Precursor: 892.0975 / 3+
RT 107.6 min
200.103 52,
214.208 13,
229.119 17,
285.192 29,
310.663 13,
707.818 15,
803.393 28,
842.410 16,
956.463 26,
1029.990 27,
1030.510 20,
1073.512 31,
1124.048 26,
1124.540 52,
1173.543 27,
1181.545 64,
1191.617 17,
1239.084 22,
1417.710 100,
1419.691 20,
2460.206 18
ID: AGALDTSFLDEHPELFQLNTGQDR (90%)
Chemical formula: C116H176N32O41 | Share of listed intensity explained: 64% | Backbone bonds with an ion: 10 of 23 | Protein: Pyruvate carboxylase (RvY_02023-1, A0A1D1UM40) | Protein positions: 492-515 | Organism: Ramazzottius varieornatus | Precursor neutral mass: 2673.271 Da | Order not shown by the fragments: A1-A3, L9-D10, E11-H12, P13-E14, L15-Q17, L18-R24
Fragment annotation:
- 803.393: y7
- 1191.617: y10
- 1417.710: y12
- 842.410: y14^2
- 956.463: y16^2
- 1029.990: y17^2
- 1073.512: y18^2
- 1124.048: y19^2
- 1181.545: y20^2
- 200.103: b3
- 229.119: internal LD

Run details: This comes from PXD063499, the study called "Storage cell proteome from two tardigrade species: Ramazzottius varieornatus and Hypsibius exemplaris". Organisms in this study: Ramazzottius varieornatus and Hypsibius exemplaris. Conditions of this sample: material: storage cells; treatment: starved 48 h. Digestion enzyme: trypsin. Spectra were recorded on Orbitrap Exploris 480 using HCD fragmentation.